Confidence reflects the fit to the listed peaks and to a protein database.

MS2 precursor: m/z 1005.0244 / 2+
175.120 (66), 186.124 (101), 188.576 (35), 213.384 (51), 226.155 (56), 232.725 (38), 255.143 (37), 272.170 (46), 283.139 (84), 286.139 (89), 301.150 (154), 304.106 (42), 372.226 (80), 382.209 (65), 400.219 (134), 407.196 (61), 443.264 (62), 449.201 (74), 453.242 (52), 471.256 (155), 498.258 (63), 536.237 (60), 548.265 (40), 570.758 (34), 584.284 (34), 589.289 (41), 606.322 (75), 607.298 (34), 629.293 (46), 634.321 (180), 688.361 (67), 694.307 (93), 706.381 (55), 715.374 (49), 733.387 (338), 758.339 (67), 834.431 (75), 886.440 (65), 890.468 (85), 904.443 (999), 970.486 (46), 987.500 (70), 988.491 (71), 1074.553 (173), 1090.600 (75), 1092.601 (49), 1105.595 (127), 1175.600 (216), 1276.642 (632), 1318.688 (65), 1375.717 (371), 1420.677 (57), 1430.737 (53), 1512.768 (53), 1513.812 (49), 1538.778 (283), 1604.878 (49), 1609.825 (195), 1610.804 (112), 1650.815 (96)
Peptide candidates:
1) GKDVAYVTTAVPLSAEMEK (prob. 90%)
Modifications: none
Error: +7.7 ppm
Share of listed intensity explained: 76%
Bonds covered: 12 of 18
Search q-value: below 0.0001
Residues the ladder does not order: G1-K2, A10-V11, P12-L13, S14-A15, M17-K19
Peaks accounted for:
- 904.443: y8
- 1276.642: y12
- 1375.717: y13
- 733.387: b7
- 1538.778: y14
- 1175.600: y11
- 1609.825: y15
- 634.321: b6
- 1074.553: y10
- 471.256: b5
- 301.150: b3
- 400.219: b4
- 1105.595: b11
- 186.124: b2
- 694.307: y6
- 286.139: internal-DVA
- 283.139: b3-H2O
- 372.226: a4
- 834.431: b8
- 606.322: a6
- 449.201: internal-DVAY
- 688.361: y13^2
- 886.440: y8-H2O
- 382.209: b4-H2O
- 498.258: internal-PLSAE
- 443.264: a5
- 407.196: y3
- 536.237: y4
- 453.242: b5-H2O
- 715.374: b7-H2O
- 629.293: internal-PLSAEM

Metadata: Source organism: Maribacter sp. MAR_2009_72. Recorded for this sample: strain: MAR_2009_72 (DSM 29384); material: cells; medium: HaHa_100V with 0.3 g/L casamino acids; treatment: galactose; dose: 2 g/L; time: harvest at OD600 0.25. For digestion, trypsin was used. Fragment spectra were generated by HCD and measured on Q Exactive HF.